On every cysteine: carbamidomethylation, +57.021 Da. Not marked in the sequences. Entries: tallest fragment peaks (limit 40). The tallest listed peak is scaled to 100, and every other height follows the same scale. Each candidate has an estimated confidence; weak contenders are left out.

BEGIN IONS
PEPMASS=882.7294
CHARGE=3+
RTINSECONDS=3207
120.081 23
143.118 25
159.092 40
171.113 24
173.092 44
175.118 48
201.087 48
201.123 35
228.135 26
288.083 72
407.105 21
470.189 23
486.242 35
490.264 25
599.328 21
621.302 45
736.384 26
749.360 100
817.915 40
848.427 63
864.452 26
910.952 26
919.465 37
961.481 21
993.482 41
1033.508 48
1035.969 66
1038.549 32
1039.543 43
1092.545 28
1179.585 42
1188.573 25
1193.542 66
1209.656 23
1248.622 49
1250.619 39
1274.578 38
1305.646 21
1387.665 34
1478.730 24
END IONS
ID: AEMDMM[+15.9949]TWGVDLASVEQHISSHR, 40%; AEMDM[+15.9949]MTWGVDLASVEQHISSHR, 35%; AEM[+15.9949]DMMTWGVDLASVEQHISSHR, 20%
Too few site-determining ions to place the modification firmly.
Protein: Desmoplakin (DSP, E1BKT9); Protein positions: 210-232; Organism: Bos taurus; Measured neutral mass: 2645.166 Da
Fragment ions for the first candidate:
159.092	Imm-W
173.092	a2
175.118	y1
201.087	b2
486.242	y4
599.328	y5
736.384	y6
817.915	y15++
864.452	y7
910.952	y16++
961.481	y17++
993.482	y8
1092.545	y9
1179.585	y10
1250.619	y11
1478.730	y13
Probably mixed in: GLATFCLDKDALKDEYDDLSDLNAVQMESVR, 4+, precursor 883.67. Ions: b2 171.113, b5 490.264, y5 621.302, y6 749.360, y7 848.427, y8 919.465, y9 1033.508, b12 1305.646

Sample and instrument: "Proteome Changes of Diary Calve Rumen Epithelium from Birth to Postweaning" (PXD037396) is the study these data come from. The sample material stems from Bos taurus. Recorded for this sample: strain: Holstein; material: rumen epithelium. The digestion used trypsin. For these measurements the instrument was Q Exactive HF and fragmentation was done by HCD.